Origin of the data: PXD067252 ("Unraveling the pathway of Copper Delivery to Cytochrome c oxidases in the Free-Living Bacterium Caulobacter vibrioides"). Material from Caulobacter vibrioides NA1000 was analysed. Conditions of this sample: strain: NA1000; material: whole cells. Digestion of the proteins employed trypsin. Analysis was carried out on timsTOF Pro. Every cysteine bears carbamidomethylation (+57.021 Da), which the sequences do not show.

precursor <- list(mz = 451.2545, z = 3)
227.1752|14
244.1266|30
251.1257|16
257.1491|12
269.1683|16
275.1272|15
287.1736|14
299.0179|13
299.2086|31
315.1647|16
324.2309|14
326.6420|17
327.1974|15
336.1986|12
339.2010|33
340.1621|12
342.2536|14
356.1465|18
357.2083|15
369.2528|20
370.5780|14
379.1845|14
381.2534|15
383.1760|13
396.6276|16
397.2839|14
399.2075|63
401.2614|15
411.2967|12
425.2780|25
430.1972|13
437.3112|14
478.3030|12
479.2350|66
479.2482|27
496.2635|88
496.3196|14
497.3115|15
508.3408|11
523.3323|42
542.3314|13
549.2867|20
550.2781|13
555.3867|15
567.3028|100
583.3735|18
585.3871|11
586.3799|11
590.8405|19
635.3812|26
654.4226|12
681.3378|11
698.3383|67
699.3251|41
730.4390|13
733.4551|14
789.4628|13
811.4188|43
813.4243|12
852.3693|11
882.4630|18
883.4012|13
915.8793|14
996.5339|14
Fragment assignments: 399.2075 (y3), 496.2635 (y4), 567.3028 (y5), 698.3383 (y6), 811.4188 (y7), 882.4630 (y8), 244.1266 (b3), 357.2083 (b4), 654.4226 (b7), 479.2350 (y4-17), 549.2867 (y5-18), 550.2781 (y5-17), 339.2010 (b4-18), 523.3323 (b6-18), 227.1752 (LL internal), 411.2967 (LLAL internal)
Peptide: TAALLALMAPSHR, probability 99%
Modifications: none
Formula: C59H102N18O16S
Calculated monoisotopic mass: 1350.7442 Da
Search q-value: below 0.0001
From protein: DNA (cytosine-5-)-methyltransferase (CCNA_03741, A0A0H3CFS9)
Protein positions: 239-251
Taxon: Caulobacter vibrioides
Observed mass: 1350.742 Da
Residues the ladder does not order: T1-A3, S11-R13